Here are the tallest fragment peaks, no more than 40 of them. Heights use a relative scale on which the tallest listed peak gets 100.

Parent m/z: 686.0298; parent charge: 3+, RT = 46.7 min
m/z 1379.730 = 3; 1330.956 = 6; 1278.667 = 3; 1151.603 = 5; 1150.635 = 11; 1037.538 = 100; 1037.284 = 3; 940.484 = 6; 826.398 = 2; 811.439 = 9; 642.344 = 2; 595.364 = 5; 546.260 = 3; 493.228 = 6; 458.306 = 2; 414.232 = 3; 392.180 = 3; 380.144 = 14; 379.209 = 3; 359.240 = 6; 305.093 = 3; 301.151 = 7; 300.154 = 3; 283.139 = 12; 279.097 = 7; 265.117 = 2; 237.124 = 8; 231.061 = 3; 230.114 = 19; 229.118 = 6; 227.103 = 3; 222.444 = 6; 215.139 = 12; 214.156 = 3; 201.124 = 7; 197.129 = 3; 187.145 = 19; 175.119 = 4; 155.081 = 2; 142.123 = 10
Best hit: ITYDLATQIPESEHVALR
Posterior probability: 99%
Modifications: none; Precursor mass error: +1.9 ppm; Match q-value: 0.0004; Protein: Importin N-terminal domain-containing protein (SMACR_00993, A0A8S8ZHG6); Position in protein: 74-91; Species: Sordaria macrospora
Annotation: 175.119 y1+ | 187.145 a2+ | 197.129 b2-H2O+ | 201.124 int(DL-CO) | 215.139 b2+ | 227.103 int(PE) | 229.118 int(DL) | 230.114 int(TQ) | 237.124 int(TY-CO) | 265.117 int(TY) | 279.097 int(YD) | 283.139 int(ATQ-H2O) | 300.154 int(DLA) | 301.151 int(ATQ) | 359.240 y3+ | 380.144 int(TYD) | 392.180 int(YDL) | 414.232 int(LATQ) | 458.306 y4+ | 493.228 b4+ | 595.364 y5+ | 811.439 y7+ | 940.484 y8+ | 1037.538 y9+ | 1150.635 y10+ | 1278.667 y11+ | 1379.730 y12+

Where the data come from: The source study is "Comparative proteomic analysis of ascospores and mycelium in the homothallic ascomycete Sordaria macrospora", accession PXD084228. Organism: Sordaria macrospora. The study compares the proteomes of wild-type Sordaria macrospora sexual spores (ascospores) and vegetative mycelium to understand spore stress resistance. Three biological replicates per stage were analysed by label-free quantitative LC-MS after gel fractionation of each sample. Sample details: genotype: wild type; medium: SWG medium. Digestion protease: trypsin. Tandem mass spectra were obtained on Q Exactive HF by means of HCD fragmentation.